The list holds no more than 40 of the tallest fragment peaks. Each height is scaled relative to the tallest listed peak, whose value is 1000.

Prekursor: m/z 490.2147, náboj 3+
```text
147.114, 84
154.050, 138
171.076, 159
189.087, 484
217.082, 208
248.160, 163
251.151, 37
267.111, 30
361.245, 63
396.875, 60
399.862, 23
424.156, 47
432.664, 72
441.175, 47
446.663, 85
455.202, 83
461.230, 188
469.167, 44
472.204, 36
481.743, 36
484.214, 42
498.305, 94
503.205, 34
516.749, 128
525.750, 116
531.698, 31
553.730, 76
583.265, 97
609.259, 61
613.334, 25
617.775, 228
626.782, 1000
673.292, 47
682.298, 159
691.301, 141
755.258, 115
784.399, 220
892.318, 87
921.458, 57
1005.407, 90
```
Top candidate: SESDEHGNDHLTK [secure, 99%]
Modifications: none
Molecular formula: C58H89N19O26
Calculated mass: 1467.6226 Da
Mass error: -0.2 ppm
Intensity explained: 74%
Cleavages seen: 11 of 12
Neutral mass: 1467.622 Da
Residues whose order the peaks leave open: G7-N8
Ion assignments: {"y11++": 626.782, "a2": 189.087, "y11-H2O++": 617.775, "y7": 784.399, "b2": 217.082, "y8++": 461.230, "y2": 248.160, "y12-H2O++": 682.298, "y12++": 691.301, "y9-H2O++": 516.749, "y9++": 525.750, "y10++": 583.265, "y4": 498.305, "y1": 147.114, "y3": 361.245, "y8": 921.458, "int(HGND)": 424.156, "int(SDEH)": 469.167, "precursor-H2O+++": 484.214, "int(HL)": 251.151, "int(EH)": 267.111, "y5": 613.334}

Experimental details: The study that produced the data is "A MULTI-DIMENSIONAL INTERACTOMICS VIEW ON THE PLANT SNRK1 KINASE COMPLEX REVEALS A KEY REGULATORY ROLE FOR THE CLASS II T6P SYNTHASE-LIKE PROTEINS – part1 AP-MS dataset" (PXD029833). Sampled organism(s): Arabidopsis thaliana. Cleavage enzyme: trypsin.